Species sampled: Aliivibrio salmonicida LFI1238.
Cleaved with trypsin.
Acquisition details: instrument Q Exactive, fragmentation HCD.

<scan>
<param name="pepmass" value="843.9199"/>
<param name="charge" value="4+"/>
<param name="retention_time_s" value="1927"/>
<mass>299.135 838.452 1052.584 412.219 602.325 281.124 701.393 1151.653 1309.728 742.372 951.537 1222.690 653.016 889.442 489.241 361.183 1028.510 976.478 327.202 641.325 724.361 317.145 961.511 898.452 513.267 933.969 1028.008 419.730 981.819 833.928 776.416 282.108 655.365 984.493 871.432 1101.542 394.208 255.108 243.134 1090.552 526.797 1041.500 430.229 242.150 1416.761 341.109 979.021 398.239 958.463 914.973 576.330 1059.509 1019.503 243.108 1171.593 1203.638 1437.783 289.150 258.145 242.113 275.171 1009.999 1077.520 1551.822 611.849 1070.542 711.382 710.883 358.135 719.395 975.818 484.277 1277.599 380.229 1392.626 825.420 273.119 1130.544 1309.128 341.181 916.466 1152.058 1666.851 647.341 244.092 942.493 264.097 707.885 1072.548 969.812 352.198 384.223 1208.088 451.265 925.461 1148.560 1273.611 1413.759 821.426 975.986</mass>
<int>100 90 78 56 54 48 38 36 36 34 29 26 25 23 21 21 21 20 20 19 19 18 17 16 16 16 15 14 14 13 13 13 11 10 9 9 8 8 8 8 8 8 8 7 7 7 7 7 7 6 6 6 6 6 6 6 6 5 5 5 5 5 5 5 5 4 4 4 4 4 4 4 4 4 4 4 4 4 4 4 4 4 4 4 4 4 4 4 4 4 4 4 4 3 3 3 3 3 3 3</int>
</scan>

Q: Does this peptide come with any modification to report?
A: No reportable modification.

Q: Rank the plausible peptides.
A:
* NTTIPTKADQTFSTAEDNQSAVTIHVLQGER (confidence 99%)

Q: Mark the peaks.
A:
361.183	y3
489.241	y4
602.325	y5
701.393	y6
838.452	y7
419.730	y7^2
951.537	y8
1052.584	y9
526.797	y9^2
1151.653	y10
576.330	y10^2
1222.690	y11
611.849	y11^2
1309.728	y12
655.365	y12^2
1437.783	y13
719.395	y13^2
1551.822	y14
776.416	y14^2
1666.851	y15
833.928	y15^2
898.452	y16^2
933.969	y17^2
984.493	y18^2
1028.008	y19^2
1101.542	y20^2
1152.058	y21^2
1273.611	y23^2
1309.128	y24^2
981.819	y27^3
317.145	b3
430.229	b4
942.493	b9
1070.542	b10
1171.593	b11
821.426	y7-NH3
710.883	y13-NH3^2
825.420	y15-NH3^2
889.442	y16-H2O^2
975.986	y18-NH3^2
299.135	b3-H2O
412.219	b4-H2O
925.461	b9-NH3
289.150	a3
242.150	int(LQ)
243.108	int(NQ)
244.092	int(DQ)
258.145	int(SAV)
327.202	int(PTK)
352.198	int(TIH)
358.135	int(DNQ)
398.239	int(PTKA)
451.265	int(VTIH)
513.267	int(PTKAD)
641.325	int(PTKADQ)
711.382	y13-NH3^2 13C
1028.510	y19^2 13C

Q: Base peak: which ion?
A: The ion at m/z 299.135 is b3-H2O, corresponding to the first 3 residues (NTT), charge 1+ after loss of water.

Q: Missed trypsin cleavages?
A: The number of missed sites is 1: after K7.